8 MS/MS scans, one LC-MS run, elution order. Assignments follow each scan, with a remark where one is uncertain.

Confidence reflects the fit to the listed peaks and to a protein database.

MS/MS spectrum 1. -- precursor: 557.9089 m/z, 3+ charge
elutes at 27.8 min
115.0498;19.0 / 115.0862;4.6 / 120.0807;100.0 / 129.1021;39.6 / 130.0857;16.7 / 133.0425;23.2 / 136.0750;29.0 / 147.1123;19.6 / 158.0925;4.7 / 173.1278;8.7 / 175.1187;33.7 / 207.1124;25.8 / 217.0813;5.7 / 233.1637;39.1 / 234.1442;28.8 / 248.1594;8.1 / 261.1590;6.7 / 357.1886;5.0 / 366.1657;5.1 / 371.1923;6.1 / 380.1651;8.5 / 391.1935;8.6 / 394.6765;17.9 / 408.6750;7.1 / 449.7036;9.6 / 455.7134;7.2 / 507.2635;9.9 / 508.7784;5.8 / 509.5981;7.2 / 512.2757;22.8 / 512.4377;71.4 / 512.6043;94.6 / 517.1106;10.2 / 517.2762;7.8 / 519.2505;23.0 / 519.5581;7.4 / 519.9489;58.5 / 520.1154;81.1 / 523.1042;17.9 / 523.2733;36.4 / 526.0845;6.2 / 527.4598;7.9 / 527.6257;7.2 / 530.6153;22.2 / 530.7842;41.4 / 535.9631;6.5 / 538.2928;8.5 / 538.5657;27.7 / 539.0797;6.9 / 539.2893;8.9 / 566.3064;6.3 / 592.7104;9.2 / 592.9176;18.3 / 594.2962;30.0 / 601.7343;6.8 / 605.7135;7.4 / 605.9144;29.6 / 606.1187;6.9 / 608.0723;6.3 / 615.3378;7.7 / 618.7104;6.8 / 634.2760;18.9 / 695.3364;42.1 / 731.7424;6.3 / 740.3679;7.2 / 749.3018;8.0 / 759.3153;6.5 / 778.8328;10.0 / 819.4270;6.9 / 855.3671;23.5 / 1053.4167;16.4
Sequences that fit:
1. C(cam)K(gg)HEFC(cam)TSC(cam)ISK at M+1, probability 95%
Mods: carbamidomethylation on C1, a diglycine remnant of ubiquitin on K2, carbamidomethylation on C6 and carbamidomethylation on C9
Elemental formula: C67H107N21O23S3
Theoretical neutral mass: 1669.7011 Da
Share of listed intensity explained: 22%
Organism: Mus musculus
Order not shown by the fragments: C1-F5, T7-I10
Assignments:
120.0807  imm F
129.1021  y1-H2O
130.0857  y1-NH3
133.0425  a1
147.1123  y1
234.1442  y2
408.6750  b5^2
695.3364  y6
855.3671  y7

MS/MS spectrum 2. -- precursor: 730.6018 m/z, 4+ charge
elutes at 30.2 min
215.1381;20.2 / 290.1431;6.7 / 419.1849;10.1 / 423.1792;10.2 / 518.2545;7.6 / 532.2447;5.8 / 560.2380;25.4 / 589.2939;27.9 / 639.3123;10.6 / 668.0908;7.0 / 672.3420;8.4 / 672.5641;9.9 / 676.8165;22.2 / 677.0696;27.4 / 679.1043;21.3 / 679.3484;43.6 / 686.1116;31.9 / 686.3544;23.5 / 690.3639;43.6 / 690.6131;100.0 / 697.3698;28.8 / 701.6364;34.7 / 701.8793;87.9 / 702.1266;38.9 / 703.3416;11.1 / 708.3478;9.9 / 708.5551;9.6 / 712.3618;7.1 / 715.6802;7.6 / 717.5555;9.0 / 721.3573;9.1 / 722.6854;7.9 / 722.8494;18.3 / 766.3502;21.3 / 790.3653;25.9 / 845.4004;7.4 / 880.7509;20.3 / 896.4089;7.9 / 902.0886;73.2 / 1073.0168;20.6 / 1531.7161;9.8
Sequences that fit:
1. TLPGMHHPIQM(ox)KPADSEK(gg)SNAVEDR at M+1, probability 75%
2. TLPGM(ox)HHPIQMKPADSEK(gg)SNAVEDR at M+1, probability 10%
Same sequence; the site is what is uncertain.
Organism: Mus musculus
Assignments for the first candidate:
215.1381  b2
290.1431  y2
419.1849  y3
423.1792  internal-PGMH
518.2545  y4
560.2380  internal-PGMHH
589.2939  y5
676.8165  y23^4
677.0696  y23^4 iso1
703.3416  y6
715.6802  y18^3
766.3502  y13^2
790.3653  y7
902.0886  y23^3
1073.0168  y18^2
1531.7161  y13

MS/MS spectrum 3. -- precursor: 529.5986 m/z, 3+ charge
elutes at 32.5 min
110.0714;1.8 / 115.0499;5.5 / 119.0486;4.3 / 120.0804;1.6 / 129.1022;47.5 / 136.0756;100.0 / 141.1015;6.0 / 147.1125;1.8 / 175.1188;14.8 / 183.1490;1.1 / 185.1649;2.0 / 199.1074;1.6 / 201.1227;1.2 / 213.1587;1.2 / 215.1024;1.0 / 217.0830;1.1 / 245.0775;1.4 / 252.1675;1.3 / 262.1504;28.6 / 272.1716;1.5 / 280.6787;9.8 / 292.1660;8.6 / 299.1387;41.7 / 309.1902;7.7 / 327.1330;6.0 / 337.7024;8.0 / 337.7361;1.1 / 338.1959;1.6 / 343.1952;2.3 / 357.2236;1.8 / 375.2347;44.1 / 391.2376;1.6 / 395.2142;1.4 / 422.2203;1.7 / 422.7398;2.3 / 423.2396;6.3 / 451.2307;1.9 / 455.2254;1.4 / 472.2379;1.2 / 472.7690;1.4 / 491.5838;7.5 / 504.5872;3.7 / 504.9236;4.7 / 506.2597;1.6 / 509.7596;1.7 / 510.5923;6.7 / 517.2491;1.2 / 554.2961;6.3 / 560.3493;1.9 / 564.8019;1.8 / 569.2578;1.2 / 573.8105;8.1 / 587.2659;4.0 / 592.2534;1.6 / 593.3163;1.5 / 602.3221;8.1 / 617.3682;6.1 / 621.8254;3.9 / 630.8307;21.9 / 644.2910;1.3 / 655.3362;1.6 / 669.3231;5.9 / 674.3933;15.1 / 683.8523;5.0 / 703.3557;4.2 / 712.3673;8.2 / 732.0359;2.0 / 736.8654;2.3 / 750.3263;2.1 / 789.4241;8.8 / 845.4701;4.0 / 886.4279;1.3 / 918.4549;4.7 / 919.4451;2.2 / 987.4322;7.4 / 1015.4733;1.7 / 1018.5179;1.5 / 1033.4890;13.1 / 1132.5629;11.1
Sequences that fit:
1. YYK(gg)VDEN(deam)GKISR, probability 80%
Assignments:
136.0756  imm Y
175.1188  y1
201.1227  internal-IS
215.1024  internal-VD
217.0830  internal-DE-CO
245.0775  internal-DE
252.1675  y4^2
262.1504  y2
280.6787  y5^2
299.1387  a2
327.1330  b2
338.1959  y6^2
357.2236  y3-H2O
375.2347  y3
509.7596  y9^2
560.3493  y5
621.8254  y10-H2O^2
630.8307  y10^2
703.3557  y11-H2O^2
712.3673  y11^2
919.4451  y8
1018.5179  y9

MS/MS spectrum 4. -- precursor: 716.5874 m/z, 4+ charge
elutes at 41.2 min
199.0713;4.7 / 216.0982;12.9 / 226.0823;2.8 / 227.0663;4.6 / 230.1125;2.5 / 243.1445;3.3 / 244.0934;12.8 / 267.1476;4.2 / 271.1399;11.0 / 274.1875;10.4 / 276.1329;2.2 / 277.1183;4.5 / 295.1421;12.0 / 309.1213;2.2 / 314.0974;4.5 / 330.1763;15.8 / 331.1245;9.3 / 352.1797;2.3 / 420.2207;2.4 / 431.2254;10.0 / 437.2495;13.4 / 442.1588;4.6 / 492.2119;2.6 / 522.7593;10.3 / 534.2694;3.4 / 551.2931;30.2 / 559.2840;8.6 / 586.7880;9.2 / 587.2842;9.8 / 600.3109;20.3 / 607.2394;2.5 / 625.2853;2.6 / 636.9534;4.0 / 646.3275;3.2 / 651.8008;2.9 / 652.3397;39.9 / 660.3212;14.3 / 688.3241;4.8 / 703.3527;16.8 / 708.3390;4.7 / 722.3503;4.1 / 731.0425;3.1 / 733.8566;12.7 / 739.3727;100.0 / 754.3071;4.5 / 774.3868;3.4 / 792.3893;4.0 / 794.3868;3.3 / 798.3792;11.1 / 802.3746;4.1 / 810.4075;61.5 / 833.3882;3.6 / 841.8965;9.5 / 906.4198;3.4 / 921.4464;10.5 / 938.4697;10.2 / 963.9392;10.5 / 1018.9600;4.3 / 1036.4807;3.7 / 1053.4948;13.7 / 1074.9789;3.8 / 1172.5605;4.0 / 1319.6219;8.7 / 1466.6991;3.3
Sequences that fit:
1. SK(gg)TQENK(gg)QFFESQDQASTNYVR, probability 85%
Mods: a diglycine remnant of ubiquitin on K2 and a diglycine remnant of ubiquitin on K7
Elemental formula: C120H183N37O45
Theoretical neutral mass: 2862.3169 Da
Precursor error: +1.3 ppm
Share of listed intensity explained: 83%
Organism: Mus musculus
Order not shown by the fragments: S1-K2, V21-R22
Assignments:
216.0982  internal-SQ
226.0823  internal-EN-H2O
230.1125  internal-TQ
244.0934  internal-EN
267.1476  internal-FF-CO
271.1399  b4-H2O^2
274.1875  y2
276.1329  internal-QF
277.1183  internal-FE
295.1421  internal-FF
330.1763  b2
331.1245  internal-SQD
420.2207  y3-NH3
431.2254  b3
437.2495  y3
492.2119  internal-FESQ
522.7593  b7^2
534.2694  y4-NH3
551.2931  y4
559.2840  b4
586.7880  b8^2
587.2842  b8^2 iso1
651.8008  b9-NH3^2
652.3397  y5
660.3212  b9^2
688.3241  b5
722.3503  y6-NH3
733.8566  b10^2
739.3727  y6
792.3893  y7-H2O
798.3792  b11^2
802.3746  b6
810.4075  y7
833.3882  b12-NH3^2
841.8965  b12^2
921.4464  y8-NH3
938.4697  y8
1018.9600  b15-NH3^2
1036.4807  y9-NH3
1053.4948  y9
1172.5605  b8
1319.6219  b9
1466.6991  b10

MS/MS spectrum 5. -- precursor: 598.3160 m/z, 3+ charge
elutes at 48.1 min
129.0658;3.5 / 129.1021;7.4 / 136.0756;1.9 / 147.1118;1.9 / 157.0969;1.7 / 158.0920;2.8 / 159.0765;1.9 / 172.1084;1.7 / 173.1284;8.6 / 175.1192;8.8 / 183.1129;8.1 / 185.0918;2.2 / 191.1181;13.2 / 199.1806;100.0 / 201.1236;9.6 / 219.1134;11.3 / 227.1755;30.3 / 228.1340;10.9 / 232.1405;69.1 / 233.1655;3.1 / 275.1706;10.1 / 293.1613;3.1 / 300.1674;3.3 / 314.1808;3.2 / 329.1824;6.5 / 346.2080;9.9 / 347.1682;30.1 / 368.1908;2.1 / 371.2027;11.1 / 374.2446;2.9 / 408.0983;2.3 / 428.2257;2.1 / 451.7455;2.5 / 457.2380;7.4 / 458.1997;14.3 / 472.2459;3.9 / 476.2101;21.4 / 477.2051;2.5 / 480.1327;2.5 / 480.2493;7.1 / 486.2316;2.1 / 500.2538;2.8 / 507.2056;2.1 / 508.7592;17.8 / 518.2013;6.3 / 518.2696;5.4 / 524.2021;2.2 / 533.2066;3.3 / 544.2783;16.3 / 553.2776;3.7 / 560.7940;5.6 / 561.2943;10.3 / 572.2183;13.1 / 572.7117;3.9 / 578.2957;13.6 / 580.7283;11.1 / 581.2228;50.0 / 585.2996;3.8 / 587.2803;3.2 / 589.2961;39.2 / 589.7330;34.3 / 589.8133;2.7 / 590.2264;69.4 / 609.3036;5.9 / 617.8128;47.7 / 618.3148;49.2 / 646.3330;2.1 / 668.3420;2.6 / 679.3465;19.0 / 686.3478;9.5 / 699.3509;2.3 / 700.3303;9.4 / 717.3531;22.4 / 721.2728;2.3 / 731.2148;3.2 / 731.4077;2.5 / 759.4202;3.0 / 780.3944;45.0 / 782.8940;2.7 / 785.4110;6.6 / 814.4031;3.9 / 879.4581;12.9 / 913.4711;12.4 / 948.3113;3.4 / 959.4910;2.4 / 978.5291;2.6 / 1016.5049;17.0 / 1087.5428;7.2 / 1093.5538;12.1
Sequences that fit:
1. GAVTGAK(gg)DVVTTTMAGAK at M+1, probability 99%
Mods: a diglycine remnant of ubiquitin on K7
Elemental formula: C74H130N22O27S
Theoretical neutral mass: 1790.9196 Da
Share of listed intensity explained: 18%
Organism: Mus musculus
Order not shown by the fragments: G1-A2, G5-A6, T13-M14, G16-A17
Assignments:
129.0658  b2
129.1021  y1-H2O
147.1118  y1
201.1236  y2-NH3
228.1340  b3
275.1706  y3
329.1824  b4
346.2080  y4
368.1908  b5-H2O
457.2380  b6
578.2957  y6
668.3420  y12^2
679.3465  y7
780.3944  y8
782.8940  y15^2
814.4031  b8
879.4581  y9
913.4711  b9
978.5291  y10
1093.5538  y11

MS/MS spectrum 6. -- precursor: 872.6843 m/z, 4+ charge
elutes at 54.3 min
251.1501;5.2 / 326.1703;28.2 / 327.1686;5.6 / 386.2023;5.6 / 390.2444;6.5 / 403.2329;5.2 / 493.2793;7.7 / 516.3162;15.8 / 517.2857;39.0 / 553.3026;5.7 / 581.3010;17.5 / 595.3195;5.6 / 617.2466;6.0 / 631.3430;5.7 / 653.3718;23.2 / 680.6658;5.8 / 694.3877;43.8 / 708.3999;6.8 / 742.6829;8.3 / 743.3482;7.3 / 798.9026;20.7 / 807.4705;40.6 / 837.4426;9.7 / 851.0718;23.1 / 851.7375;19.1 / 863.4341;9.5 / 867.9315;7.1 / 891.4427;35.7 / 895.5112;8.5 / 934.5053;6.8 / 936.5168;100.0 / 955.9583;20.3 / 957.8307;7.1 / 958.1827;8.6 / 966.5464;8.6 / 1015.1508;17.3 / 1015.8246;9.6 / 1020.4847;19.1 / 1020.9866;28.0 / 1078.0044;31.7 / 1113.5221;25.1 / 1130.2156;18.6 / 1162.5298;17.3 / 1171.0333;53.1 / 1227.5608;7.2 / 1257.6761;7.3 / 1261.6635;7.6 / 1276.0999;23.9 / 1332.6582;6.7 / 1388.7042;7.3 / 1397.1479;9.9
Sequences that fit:
1. VGSTVHLIEPLDADEEGQHAMYQAK(gg)HLQQK at M+1, probability 99%
Mods: a diglycine remnant of ubiquitin on K25
Elemental formula: C150H236N44O50S
Theoretical neutral mass: 3485.6998 Da
Share of listed intensity explained: 85%
Organism: Mus musculus
Order not shown by the fragments: V1-V5, G17-Q18, H19-A20, Y22-Q23, Q28-K30
Assignments:
251.1501  internal-HL
326.1703  internal-PLD
327.1686  b4-H2O
386.2023  y3-NH3
403.2329  y3
493.2793  internal-HLIE
516.3162  y4
517.2857  b10^2
581.3010  b6
631.3430  b12^2
653.3718  y5
680.6658  y16^3
694.3877  b7
742.6829  y18^3
798.9026  y12^2
807.4705  b8
851.0718  y21^3
867.9315  p-H2O^4
891.4427  y14^2
895.5112  y6
936.5168  b9
955.9583  y15^2
966.5464  y7
1015.1508  y25^3
1020.4847  y16^2
1020.9866  y16^2 iso1
1078.0044  y17^2
1113.5221  y18^2
1162.5298  y19-NH3^2
1171.0333  y19^2
1227.5608  y20^2
1257.6761  y9
1261.6635  b12
1276.0999  y21^2
1388.7042  y10
1397.1479  y23^2

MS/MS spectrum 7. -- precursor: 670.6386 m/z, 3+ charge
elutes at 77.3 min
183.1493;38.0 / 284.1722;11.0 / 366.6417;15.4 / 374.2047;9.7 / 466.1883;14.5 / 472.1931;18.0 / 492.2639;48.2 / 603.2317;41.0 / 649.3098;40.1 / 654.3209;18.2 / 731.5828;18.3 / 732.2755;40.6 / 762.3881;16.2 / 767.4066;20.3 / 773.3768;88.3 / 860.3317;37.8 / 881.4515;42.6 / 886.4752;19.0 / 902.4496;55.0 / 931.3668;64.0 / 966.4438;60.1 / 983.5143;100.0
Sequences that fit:
1. HGYNMEQALGM(ox)LFW(diox)HK, probability 85%
Mods: oxidation on M11 and dioxidation on W14
Elemental formula: C90H128N24O25S2
Theoretical neutral mass: 2008.8924 Da
Precursor error: +0.8 ppm
Share of listed intensity explained: 51%
Organism: Mus musculus
Order not shown by the fragments: H1-N4, G10-M11, F13-W14, H15-K16
Assignments:
284.1722  y2
366.6417  b6^2
466.1883  b8^2
472.1931  b4
603.2317  b5
649.3098  y4
732.2755  b6
762.3881  y5
860.3317  b7
902.4496  y7-CH4SO
931.3668  b8
966.4438  y7

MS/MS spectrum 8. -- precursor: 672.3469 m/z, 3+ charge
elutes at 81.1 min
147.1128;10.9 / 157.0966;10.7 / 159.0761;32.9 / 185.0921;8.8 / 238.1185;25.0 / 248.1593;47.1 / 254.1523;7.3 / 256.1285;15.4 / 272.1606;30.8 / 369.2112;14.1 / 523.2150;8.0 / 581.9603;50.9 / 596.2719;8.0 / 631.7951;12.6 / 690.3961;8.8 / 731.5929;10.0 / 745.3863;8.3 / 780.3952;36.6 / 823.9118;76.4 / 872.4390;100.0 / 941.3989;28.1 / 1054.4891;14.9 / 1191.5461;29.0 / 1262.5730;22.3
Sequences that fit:
1. TGLPSALLAHIW(diox)SLC(cam)DTK, probability 85%
Mods: dioxidation on W12 and carbamidomethylation on C15
Elemental formula: C89H143N23O28S
Theoretical neutral mass: 2014.0194 Da
Precursor error: -0.2 ppm
Share of listed intensity explained: 96%
Organism: Mus musculus
Order not shown by the fragments: T1-G2, A6-L8, W12-L14, C15-D16
Assignments:
147.1128  y1
157.0966  internal-PS-CO
159.0761  b2
185.0921  internal-PS
238.1185  internal-PSA-H2O
248.1593  y2
254.1523  b3-H2O
256.1285  internal-PSA
272.1606  b3
369.2112  b4
523.2150  y4
581.9603  y15^3
596.2719  y9^2
631.7951  y10^2
780.3952  y13^2
823.9118  y14^2
872.4390  y15^2
941.3989  y7
1054.4891  y8
1191.5461  y9
1262.5730  y10

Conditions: Biological source: Mus musculus. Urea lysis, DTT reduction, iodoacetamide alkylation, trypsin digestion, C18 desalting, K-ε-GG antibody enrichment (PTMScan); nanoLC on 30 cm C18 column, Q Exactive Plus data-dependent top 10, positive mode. The sample: material: macrophages; treatment: vehicle (PBS); extract: K-ε-GG ubiquitin remnant peptide enrichment. enzyme=trypsin. Which fragmentation method? HCD.